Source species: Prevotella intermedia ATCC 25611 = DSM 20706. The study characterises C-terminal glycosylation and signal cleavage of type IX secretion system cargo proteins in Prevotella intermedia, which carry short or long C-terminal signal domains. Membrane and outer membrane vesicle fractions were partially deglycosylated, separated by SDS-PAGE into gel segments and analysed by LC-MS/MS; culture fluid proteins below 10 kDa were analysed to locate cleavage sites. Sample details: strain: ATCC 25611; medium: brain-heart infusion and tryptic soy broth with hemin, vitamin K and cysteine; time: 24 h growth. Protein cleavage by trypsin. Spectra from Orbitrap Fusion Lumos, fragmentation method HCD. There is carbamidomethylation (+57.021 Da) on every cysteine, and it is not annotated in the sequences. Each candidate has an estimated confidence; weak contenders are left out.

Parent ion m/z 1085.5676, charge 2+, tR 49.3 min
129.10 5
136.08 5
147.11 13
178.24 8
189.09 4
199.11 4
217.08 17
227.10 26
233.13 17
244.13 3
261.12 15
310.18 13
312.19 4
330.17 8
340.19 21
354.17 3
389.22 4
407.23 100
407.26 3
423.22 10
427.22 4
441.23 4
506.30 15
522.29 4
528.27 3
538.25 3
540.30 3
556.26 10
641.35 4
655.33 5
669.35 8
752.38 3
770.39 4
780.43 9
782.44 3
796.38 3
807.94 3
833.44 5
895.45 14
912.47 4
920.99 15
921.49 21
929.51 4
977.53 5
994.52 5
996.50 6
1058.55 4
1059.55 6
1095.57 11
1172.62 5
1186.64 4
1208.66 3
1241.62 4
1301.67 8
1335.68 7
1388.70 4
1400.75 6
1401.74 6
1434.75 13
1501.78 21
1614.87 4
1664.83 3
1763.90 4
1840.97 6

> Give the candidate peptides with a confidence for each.
#1 TDLPEITVDKEFLYVPYK (very high, 99%)

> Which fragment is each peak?
147.11 -> y_1 +K; 310.18 -> y_2 +Y; 407.23 -> y_3 +P; 506.30 -> y_4 +V; 782.44 -> y_6 +LY; 929.51 -> y_7 +F; 1058.55 -> y_8 +E; 1186.64 -> y_9 +K; 1301.67 -> y_10 +D; 1400.75 -> y_11 +V; 1614.87 -> y_13 +IT; 807.94 -> y_13++; 1840.97 -> y_15 +PE; 920.99 -> y_15++; 977.53 -> y_16++ +L; 217.08 -> b_2 +TD; 330.17 -> b_3 +L; 427.22 -> b_4 +P; 556.26 -> b_5 +E; 770.39 -> b_7 +IT; 1241.62 -> b_11; 1388.70 -> b_12 +F; 1501.78 -> b_13 +L; 1664.83 -> b_14 +Y; 1763.90 -> b_15 +V; 129.10 -> y_1-H2O; 389.22 -> y_3-H2O; 538.25 -> b_5-H2O; 752.38 -> b_7-H2O; 189.09 -> a_2; 528.27 -> a_5; 199.11 -> int(PE-CO); 227.10 -> int(PE); 233.13 -> int(PY-CO); 244.13 -> int(DK); 261.12 -> int(PY); 340.19 -> int(LPE); 441.23 -> int(PEIT); 540.30 -> int(PEITV); 655.33 -> int(PEITVD); 136.08 -> Y immonium; 921.49 -> y_15++ isotope; 1401.74 -> y_11 isotope